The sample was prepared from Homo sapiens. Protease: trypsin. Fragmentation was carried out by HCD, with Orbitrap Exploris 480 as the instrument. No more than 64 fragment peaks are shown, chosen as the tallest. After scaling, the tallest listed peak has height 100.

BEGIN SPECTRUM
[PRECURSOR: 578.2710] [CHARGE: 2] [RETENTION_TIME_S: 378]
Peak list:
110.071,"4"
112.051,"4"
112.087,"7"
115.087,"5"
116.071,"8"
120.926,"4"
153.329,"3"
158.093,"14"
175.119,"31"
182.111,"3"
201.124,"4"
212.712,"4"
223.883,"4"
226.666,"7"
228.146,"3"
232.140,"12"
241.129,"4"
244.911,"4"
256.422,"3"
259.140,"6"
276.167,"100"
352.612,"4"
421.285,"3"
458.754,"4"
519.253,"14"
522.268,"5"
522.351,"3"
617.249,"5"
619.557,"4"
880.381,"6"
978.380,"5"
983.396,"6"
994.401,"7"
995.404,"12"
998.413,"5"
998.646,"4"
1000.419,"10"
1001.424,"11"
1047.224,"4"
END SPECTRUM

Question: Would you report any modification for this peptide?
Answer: Yes: a TMTpro tag on the N-terminus.

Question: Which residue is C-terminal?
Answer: Arginine, symbol R.

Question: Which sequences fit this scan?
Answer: [+304.2071]-CNDQDTR (very likely, 95%)

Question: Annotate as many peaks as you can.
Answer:
  175.119 y1
  276.167 y2
  519.253 y4
  522.268 b2
  880.381 b5
  158.093 y1-NH3
  259.140 y2-NH3
  617.249 y5-NH3
  112.087 Imm-R-NH3

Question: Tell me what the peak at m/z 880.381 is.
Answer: It is b5 at m/z 880.381: the first 5 residues (CNDQD), charge 1+.

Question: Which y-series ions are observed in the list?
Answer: y1, y2 and y4.

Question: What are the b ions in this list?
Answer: b2 and b5.